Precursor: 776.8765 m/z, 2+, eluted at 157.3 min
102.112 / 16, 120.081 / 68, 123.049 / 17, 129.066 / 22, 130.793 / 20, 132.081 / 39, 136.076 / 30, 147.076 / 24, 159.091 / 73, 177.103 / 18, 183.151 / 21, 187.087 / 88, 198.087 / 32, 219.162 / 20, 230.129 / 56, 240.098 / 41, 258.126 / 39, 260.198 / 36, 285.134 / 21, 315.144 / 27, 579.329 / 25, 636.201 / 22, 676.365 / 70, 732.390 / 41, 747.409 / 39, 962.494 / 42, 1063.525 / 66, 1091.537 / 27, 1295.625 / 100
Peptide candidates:
1. AWGFETNAPFGDIK (near certain)
Modifications: none
Elemental formula: C73H101N17O21
Calculated monoisotopic mass: 1551.7358 Da
Precursor error: +1.7 ppm
Share of listed intensity explained: 51%
Backbone bonds with an ion: 7 of 13
Observed mass: 1551.738 Da
Residues the ladder does not order: A1-W2, T6-N7, P9-D12, I13-K14
Peak annotations:
102.112 / 16 = ?, 120.081 / 68 = immonium F, 123.049 / 17 = ?, 129.066 / 22 = ?, 130.793 / 20 = ?, 132.081 / 39 = ?, 136.076 / 30 = ?, 147.076 / 24 = ?, 159.091 / 73 = immonium W, 177.103 / 18 = ?, 183.151 / 21 = ?, 187.087 / 88 = ?, 198.087 / 32 = ?, 219.162 / 20 = ?, 230.129 / 56 = a2, 240.098 / 41 = ?, 258.126 / 39 = b2, 260.198 / 36 = y2, 285.134 / 21 = ?, 315.144 / 27 = b3, 579.329 / 25 = ?, 636.201 / 22 = ?, 676.365 / 70 = y6, 732.390 / 41 = ?, 747.409 / 39 = y7, 962.494 / 42 = y9, 1063.525 / 66 = ?, 1091.537 / 27 = y10, 1295.625 / 100 = y12

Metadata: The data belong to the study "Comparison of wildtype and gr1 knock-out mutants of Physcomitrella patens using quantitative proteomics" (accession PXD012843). The sample under study is from Physcomitrium patens. Recorded for this sample: material: protonema; treatment: high light; time: 1 h; mixed genotypes: wild type background (plastid roGFP2 sensor line) and gr1 knockout. The proteins underwent trypsin digestion. Acquisition: HCD on Q Exactive.